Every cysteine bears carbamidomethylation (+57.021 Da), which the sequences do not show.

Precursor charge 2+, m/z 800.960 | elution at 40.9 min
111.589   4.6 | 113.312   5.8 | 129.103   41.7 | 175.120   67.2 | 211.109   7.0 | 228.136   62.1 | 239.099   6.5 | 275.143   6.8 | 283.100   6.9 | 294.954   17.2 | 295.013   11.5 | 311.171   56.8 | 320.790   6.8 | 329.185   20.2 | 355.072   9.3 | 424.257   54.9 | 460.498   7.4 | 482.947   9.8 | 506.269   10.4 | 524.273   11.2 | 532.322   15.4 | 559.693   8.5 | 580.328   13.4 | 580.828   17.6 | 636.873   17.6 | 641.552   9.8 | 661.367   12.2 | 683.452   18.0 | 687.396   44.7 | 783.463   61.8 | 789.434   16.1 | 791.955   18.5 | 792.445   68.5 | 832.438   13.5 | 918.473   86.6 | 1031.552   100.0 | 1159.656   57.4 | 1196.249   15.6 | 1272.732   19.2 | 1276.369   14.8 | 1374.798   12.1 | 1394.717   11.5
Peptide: NLTLKIEQETQKR, probability 99%
Formula: C68H121N21O23
Share of listed intensity explained: 72%
Species: Homo sapiens
Annotation: 175.120 (y1); 532.322 (y4); 661.367 (y5); 789.434 (y6); 918.473 (y7); 1031.552 (y8); 1159.656 (y9); 580.328 (y9++); 1272.732 (y10); 636.873 (y10++); 687.396 (y11++); 228.136 (b2); 329.185 (b3); 683.452 (b6); 211.109 (b2-NH3); 311.171 (b3-H2O); 424.257 (b4-H2O); 791.955 (parent-H2O++); 792.445 (parent-NH3++); 580.828 (y9++ M+1)

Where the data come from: Taxon: Homo sapiens. Protease: trypsin. Fragmentation was done with HCD.